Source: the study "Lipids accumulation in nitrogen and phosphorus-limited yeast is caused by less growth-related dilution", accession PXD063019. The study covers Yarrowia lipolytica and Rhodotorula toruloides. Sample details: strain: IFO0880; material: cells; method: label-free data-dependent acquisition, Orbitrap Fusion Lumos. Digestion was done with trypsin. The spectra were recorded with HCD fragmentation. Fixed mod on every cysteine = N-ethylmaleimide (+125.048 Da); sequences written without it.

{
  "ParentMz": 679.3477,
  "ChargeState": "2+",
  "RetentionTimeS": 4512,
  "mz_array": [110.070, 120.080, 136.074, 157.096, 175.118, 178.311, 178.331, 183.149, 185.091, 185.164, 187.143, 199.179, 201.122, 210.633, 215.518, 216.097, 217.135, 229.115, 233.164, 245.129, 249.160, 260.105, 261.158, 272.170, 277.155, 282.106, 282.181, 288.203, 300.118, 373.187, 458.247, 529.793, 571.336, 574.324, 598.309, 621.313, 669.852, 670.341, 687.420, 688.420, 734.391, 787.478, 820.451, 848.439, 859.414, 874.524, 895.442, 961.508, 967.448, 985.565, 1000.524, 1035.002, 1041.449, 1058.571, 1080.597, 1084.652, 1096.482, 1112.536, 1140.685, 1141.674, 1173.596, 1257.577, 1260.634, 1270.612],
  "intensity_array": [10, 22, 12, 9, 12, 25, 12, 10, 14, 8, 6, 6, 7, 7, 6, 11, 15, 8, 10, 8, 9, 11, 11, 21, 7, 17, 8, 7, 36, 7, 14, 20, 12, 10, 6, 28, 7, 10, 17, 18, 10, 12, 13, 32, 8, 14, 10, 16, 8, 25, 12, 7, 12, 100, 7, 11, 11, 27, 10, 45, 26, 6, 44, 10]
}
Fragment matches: Y immonium (136.074), a(2) (157.096), y(1) (175.118), b(2) (185.091), int LY-CO (249.160), y(2) (272.170), int LY (277.155), b(3)-H2O (282.106), b(3) (300.118), y(3) (458.247), y(8) 2+ (529.793), y(4) (621.313), prec-H2O 2+ (670.341), y(5) (734.391), y(6) (848.439), y(7) (961.508), y(8) (1058.571), y(9) (1173.596), y(10) (1260.634)
Leading candidate: PSDPLNLYWPR, 99%
Formula: C64H92N16O17
Error: -1.3 ppm
Neutral mass: 1356.681 Da
Order not shown by the fragments: none